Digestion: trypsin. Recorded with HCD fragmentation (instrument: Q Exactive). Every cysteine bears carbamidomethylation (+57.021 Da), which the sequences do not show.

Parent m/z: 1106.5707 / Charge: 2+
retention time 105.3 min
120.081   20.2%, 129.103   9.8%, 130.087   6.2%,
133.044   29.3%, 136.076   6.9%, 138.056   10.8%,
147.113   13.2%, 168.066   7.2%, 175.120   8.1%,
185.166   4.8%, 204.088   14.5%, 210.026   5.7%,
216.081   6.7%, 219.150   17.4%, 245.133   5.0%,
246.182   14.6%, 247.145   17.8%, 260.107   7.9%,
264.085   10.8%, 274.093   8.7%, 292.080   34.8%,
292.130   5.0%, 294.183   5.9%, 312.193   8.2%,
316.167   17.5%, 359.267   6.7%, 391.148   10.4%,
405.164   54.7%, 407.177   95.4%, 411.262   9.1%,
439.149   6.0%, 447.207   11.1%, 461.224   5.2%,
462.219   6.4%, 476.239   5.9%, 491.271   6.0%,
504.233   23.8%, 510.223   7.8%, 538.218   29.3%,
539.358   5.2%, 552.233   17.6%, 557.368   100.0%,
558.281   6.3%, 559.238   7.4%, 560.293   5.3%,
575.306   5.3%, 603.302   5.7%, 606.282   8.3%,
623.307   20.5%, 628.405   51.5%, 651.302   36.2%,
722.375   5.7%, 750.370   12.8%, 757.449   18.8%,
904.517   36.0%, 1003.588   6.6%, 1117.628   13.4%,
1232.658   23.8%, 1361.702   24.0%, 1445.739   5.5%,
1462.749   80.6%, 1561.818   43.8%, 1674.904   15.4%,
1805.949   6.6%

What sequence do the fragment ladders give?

The precursor sits at m/z 1106.5707 with charge 2+, so the neutral mass is 2211.127 Da.

y series, read from the C-terminus, beginning at water plus a proton (19.018):
y1 147.113: +128.095 = K
y2 246.182: +99.069 = V
y3 359.267: +113.085 = L/I
y5 557.368: +198.101 = a gap that may be P + T (this step gives no order)
y6 628.405: +71.037 = A
y7 757.449: +129.044 = E
y8 904.517: +147.068 = F
y9 1003.588: +99.071 = V
y10 1117.628: +114.040 = N
y11 1232.658: +115.030 = D
y12 1361.702: +129.044 = E
y13 1462.749: +101.047 = T
y14 1561.818: +99.069 = V
y15 1674.904: +113.086 = L/I
y16 1805.949: +131.045 = M
What remains between the final y ion and the whole peptide (MH+)? 406.19 = residues not identified by this step

For the b series, read from the N-terminus and start from a proton (1.007):
b2 247.145: +246.138 = a gap that may be F + V (this step gives no order)
b3 407.177: +160.032 = C(+57.02)
b4 538.218: +131.041 = M
b5 651.302: +113.084 = L/I
b6 750.370: +99.068 = V

Sequence with mass gaps: [246.138]CMLVTEDNVFEA[198.101]LVK. L = Leu or Ile.

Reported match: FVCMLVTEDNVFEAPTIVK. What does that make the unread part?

The gap of 246.138 is FV, calculated 246.137.
The gap of 198.101 is PT, calculated 198.100.
The whole peptide comes to 2211.096 Da, against 2211.127 measured.

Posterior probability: 90%
Peak labels:
Imm-F	120.081
y1-H2O+	129.103
y1-NH3+	130.087
Imm-C(cam)	133.044
y1+	147.113
a2+	219.150
internal ML	245.133
y2+	246.182
b2+	247.145
internal VC	260.107
internal CM-CO	264.085
internal CM	292.080
internal PTI-H2O	294.183
internal PTI	312.193
y3+	359.267
internal VCM	391.148
internal CML	405.164
b3+	407.177
internal PTIV	411.262
internal VCML	504.233
a4+	510.223
b4+	538.218
y5-H2O+	539.358
y5+	557.368
a5+	623.307
y6+	628.405
b5+	651.302
a6+	722.375
b6+	750.370
y7+	757.449
y8+	904.517
y9+	1003.588
y10+	1117.628
y11+	1232.658
y12+	1361.702
y13+	1462.749
y14+	1561.818
y15+	1674.904
y16+	1805.949